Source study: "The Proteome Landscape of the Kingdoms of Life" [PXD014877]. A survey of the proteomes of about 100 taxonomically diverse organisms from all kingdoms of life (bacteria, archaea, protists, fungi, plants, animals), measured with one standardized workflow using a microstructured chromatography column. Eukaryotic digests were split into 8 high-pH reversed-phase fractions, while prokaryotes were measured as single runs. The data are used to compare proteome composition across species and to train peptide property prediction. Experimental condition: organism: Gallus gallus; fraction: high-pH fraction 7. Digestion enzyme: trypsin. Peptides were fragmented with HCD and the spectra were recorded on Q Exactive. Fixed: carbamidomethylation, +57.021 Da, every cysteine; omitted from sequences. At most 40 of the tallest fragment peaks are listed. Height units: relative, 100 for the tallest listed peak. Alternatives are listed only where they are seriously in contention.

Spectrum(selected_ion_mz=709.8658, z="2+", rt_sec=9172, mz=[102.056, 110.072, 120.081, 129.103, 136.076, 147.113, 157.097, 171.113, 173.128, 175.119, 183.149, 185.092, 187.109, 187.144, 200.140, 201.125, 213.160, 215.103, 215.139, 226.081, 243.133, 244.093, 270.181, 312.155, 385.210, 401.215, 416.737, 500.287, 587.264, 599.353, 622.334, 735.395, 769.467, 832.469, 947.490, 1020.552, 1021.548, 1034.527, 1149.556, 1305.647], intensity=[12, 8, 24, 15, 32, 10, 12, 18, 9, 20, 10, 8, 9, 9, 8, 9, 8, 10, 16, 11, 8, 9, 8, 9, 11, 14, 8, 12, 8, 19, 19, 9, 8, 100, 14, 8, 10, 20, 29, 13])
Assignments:
175.119  y1 +R
622.334  y5
832.469  y7 +PI
416.737  y7++
947.490  y8 +D
1034.527  y9 +S
1149.556  y10 +D
1305.647  y12 +GV
171.113  b2 +IG
270.181  b3 +V
385.210  b4 +D
587.264  b6 +SD
129.103  internal GV-CO
157.097  internal GV
187.109  internal VD-CO
215.103  internal VD
Top hit: IGVDSDPIGSW[Trp->Kynurenin]LR
Confidence in the match: strong, 85%
Mods: oxidation to kynurenine on W11
Intensity explained: 53%
Bond coverage: 8 of 12
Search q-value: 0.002
Order not shown by the fragments: P7-I8, G9-L12